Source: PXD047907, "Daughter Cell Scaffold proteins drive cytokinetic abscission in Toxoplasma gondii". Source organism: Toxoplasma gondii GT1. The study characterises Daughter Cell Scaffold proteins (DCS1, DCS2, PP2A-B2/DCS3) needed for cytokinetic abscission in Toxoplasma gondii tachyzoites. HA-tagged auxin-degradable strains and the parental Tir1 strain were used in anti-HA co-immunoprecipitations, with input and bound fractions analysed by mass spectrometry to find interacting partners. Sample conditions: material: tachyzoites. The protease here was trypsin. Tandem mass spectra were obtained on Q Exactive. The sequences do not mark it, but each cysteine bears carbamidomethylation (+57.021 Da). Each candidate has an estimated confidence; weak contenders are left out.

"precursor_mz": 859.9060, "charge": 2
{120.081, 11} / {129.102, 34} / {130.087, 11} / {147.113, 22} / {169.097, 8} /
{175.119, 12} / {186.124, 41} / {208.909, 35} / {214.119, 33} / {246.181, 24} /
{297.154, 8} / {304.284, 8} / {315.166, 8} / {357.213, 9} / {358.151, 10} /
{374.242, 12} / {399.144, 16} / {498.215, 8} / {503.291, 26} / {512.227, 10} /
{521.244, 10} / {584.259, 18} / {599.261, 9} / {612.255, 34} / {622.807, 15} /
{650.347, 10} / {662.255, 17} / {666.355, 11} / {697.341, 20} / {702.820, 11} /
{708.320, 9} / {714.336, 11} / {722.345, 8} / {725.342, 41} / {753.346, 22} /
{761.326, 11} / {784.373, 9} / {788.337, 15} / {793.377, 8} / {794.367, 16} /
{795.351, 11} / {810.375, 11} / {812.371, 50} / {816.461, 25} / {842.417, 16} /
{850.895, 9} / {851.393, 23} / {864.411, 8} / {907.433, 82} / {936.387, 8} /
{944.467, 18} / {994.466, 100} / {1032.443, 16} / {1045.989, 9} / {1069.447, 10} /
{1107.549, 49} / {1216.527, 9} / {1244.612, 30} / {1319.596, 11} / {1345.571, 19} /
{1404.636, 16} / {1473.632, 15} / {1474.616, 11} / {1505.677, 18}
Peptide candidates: {"NVTCHLSPCFEQVK": "secure"}
Bonds covered: 12 of 13; Protein: Small ribosomal subunit protein uS17 (TGGT1_226970, A0A125YQR5); Residues: 108-121; Observed mass: 1717.797 Da; Order not fixed by the main ion series: N1-V2
Peak identities:
imm. F: 120.081
y1-H2O: 129.102
y1-NH3: 130.087
y1: 147.113
a2: 186.124
b2: 214.119
y2: 246.181
b3-H2O: 297.154
b3: 315.166
y3-NH3: 357.213
y3: 374.242
int TCH: 399.144
int VTCH: 498.215
y4: 503.291
int TCHL: 512.227
a5: 584.259
b5: 612.255
y10^2+: 622.807
y5: 650.347
int PCFEQ: 662.255
a6: 697.341
y11^2+: 702.820
b6-NH3: 708.320
b6: 725.342
y12^2+: 753.346
int PCFEQV: 761.326
a7: 784.373
b7-H2O: 794.367
b7-NH3: 795.351
y6: 810.375
b7: 812.371
p-H2O^2+: 850.895
p-NH3^2+: 851.393
y7: 907.433
y8: 994.466
b9: 1069.447
y9: 1107.549
b10: 1216.527
y10: 1244.612
b11: 1345.571
y11: 1404.636
b12: 1473.632
y12: 1505.677